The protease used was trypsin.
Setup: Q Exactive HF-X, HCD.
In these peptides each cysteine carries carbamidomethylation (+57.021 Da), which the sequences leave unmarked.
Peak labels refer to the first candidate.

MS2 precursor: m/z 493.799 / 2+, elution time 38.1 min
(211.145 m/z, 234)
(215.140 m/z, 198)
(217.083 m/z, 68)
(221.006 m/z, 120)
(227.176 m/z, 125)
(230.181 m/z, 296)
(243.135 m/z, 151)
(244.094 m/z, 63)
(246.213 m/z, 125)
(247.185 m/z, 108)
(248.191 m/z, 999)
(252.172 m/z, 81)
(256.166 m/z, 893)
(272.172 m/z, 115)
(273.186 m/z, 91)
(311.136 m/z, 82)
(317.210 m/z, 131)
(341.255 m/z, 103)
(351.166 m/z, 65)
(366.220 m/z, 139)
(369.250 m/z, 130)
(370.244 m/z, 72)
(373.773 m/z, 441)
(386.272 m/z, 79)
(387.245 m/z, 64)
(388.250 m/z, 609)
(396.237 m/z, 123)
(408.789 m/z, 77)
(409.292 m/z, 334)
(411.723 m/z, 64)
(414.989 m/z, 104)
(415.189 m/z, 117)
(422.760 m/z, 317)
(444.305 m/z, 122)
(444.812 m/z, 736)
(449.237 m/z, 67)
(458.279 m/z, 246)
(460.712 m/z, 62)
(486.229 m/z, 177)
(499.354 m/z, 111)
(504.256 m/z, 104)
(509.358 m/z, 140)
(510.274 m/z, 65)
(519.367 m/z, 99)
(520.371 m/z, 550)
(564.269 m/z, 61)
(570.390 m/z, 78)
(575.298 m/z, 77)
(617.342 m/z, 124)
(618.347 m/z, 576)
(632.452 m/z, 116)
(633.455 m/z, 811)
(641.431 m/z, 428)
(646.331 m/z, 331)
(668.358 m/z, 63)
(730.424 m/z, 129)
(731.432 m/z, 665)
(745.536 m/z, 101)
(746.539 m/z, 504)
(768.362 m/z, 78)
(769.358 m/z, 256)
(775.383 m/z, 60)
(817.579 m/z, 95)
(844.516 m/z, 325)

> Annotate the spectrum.
248.191: y2 +PK[+4.0251]
415.189: y3 +S[+79.9663]
486.229: y4 +A
618.347: y5 +K[+4.0251]
731.432: y6 +L
366.220: y6 2+
844.516: y7 +L
422.760: y7 2+
458.279: y8 2+ +A
256.166: b3 +AAL
369.250: b4 +L
230.181: y2-H2O
317.210: y3-H3PO4
388.250: y4-H3PO4
520.371: y5-H3PO4
633.455: y6-H3PO4
746.539: y7-H3PO4
373.773: y7-H3PO4 2+
817.579: y8-H3PO4
409.292: y8-H3PO4 2+
641.431: b7-H3PO4
341.255: a4
444.812: prec-H3PO4 2+
227.176: int(LL)
246.213: int(LK[+4.0251])

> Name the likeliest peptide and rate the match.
{"AALLK[+4.0251]AS[+79.9663]PK[+4.0251]": "very high, 99%"}

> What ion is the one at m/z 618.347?
For m/z 618.347, the assignment is y5: the last 5 residues (KASPK), charge 1+.

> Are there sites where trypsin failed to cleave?
There are none.